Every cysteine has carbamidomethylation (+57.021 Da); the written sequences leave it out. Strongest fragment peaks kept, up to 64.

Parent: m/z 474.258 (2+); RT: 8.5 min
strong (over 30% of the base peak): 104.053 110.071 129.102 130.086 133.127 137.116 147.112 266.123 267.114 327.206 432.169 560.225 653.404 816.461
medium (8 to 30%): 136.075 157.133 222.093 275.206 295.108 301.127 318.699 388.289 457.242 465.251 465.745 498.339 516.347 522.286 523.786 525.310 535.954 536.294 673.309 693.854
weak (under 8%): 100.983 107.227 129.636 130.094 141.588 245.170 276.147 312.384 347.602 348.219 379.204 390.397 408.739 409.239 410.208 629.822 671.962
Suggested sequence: MYHQLKK
Est. probability: 0.99
Calculated monoisotopic mass: 946.5059 Da
Cleavages seen: 6 of 6
Fragment annotation:
imm. M 104.053
imm. H 110.071
y1-H2O 129.102
y1-NH3 130.086
imm. Y 136.075
y1 147.112
int(HQ) 266.123
a2 267.114
y2 275.206
b2 295.108
int(YH) 301.127
y5++ 327.206
int(HQL) 379.204
y3 388.289
y6++ 408.739
y6++ M+1 409.239
b3 432.169
parent-H2O++ 465.251
parent-NH3++ 465.745
y4-H2O 498.339
y4 516.347
b4 560.225
y5 653.404
b5 673.309
y6 816.461

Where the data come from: Species sampled: Homo sapiens. Sample details: extract: whole proteome; method: triplex SILAC (light/medium/heavy), basic reversed-phase fractionation, Q Exactive; silac mix: light lenalidomide 1 uM, medium lenalidomide 10 uM, heavy DMSO; fraction: 23. Proteins were proteolysed with trypsin. Fragmentation used: HCD.